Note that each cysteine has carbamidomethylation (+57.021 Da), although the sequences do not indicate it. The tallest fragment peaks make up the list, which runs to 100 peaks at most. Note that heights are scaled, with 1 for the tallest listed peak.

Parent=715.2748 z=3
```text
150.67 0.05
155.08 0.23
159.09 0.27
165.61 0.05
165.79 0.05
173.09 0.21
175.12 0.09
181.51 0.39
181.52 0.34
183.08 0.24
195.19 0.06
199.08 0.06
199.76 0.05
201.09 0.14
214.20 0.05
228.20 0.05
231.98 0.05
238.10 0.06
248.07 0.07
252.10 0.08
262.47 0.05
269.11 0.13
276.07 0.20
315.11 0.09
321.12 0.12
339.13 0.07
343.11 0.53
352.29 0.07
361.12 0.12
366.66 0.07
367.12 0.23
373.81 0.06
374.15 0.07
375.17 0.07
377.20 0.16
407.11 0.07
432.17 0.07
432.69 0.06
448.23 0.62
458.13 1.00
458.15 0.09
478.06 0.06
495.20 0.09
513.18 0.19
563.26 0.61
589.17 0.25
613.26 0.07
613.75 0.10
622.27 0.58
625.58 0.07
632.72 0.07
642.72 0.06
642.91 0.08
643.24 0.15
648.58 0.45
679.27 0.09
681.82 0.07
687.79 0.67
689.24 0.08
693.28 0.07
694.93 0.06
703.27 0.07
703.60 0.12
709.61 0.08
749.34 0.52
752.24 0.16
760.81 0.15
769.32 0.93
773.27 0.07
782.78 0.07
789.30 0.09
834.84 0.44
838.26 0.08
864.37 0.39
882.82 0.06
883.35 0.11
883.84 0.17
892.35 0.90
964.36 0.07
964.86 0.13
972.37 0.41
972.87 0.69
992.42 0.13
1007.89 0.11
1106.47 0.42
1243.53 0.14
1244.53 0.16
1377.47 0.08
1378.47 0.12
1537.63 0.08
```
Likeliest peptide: EACDMYMHNQDWDAAMR
Confidence: very high
Modifications: only the fixed ones | Theoretical neutral mass: 2142.8016 Da | Intensity explained: 77% | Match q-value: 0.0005 | Source protein: Intraflagellar transport protein 172 (IFT172, Q5DM57) | Position in protein: 1179-1195 | Measured neutral mass: 2142.803 Da | Order not fixed by the main ion series: A15-M16
Annotated peaks:
* 159.09 = imm. W
* 173.09 = a2+
* 175.12 = y1+
* 183.08 = b2-H2O+
* 201.09 = b2+
* 248.07 = internal-CD-CO
* 269.11 = internal-MH
* 276.07 = internal-CD
* 343.11 = b3-H2O+
* 361.12 = b3+
* 366.66 = y6-NH3++
* 375.17 = y6++
* 377.20 = y3+
* 407.11 = internal-CDM
* 432.17 = internal-YMH
* 432.69 = y7++
* 448.23 = y4+
* 458.13 = b4-H2O+
* 495.20 = internal-HNQD
* 563.26 = y5+
* 589.17 = b5-H2O+
* 613.26 = y10-H2O++
* 613.75 = y10-NH3++
* 622.27 = y10++
* 648.58 = y15+++
* 679.27 = y11-NH3++
* 687.79 = y11++
* 689.24 = b11-H2O++
* 709.61 = precursor-NH3+++
* 749.34 = y6+
* 752.24 = b6-H2O+
* 760.81 = y12-NH3++
* 769.32 = y12++
* 834.84 = y13++
* 864.37 = y7+
* 883.35 = y14-H2O++
* 883.84 = y14-NH3++
* 892.35 = y14++
* 972.37 = y15++
* 972.87 = y15++ 13C
* 992.42 = y8+
* 1007.89 = y16++
* 1106.47 = y9+
* 1243.53 = y10+
* 1244.53 = y10+ 13C
* 1377.47 = b11-H2O+
* 1378.47 = b11-H2O+ 13C
* 1537.63 = y12+

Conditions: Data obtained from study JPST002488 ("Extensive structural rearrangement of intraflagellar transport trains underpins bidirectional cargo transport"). Source species: Chlamydomonas reinhardtii. The peptides result from digestion with trypsin. The measurements were made on Orbitrap Eclipse.